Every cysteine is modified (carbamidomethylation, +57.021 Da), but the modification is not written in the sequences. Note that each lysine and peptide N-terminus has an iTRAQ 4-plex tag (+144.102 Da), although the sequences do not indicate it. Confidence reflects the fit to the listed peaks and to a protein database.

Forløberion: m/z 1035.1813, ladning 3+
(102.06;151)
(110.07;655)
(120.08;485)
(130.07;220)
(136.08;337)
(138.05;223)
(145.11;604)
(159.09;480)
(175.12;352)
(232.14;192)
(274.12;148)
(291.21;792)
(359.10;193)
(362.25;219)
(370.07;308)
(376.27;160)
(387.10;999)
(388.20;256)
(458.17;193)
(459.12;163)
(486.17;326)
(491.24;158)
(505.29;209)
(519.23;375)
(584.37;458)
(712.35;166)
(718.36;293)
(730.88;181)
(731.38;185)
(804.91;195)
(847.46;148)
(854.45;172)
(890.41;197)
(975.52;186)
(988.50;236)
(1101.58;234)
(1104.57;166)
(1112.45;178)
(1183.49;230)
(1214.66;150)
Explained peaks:
  102.06 imm. E
  110.07 imm. H
  136.08 imm. Y
  145.11 cleaved tag
  159.09 imm. W
  175.12 y1+
  232.14 a1+
  388.20 b2+
  491.24 a3+
  519.23 b3+
  712.35 y7+
  988.50 y9+
  1101.58 y10+
  1112.45 b7+
  1183.49 b8+
  1214.66 y11+
Assignment: DQMWYEDALASNHAIILYLHGNAGTR
How sure: probable
Alternative assignments: none close
PTMs: only the fixed ones
Formula: C135[13C]3H207N38[15N]O41S
Monoisotopic mass: 3102.5103 Da
Bond coverage: 9 of 25
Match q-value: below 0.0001

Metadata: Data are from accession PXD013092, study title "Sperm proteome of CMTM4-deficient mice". The sample comes from Mus musculus. Recorded for this sample: material: sperm; itraq mix: Cmtm4 knockout and wild type. enzyme=trypsin. MS instrument: Q Exactive.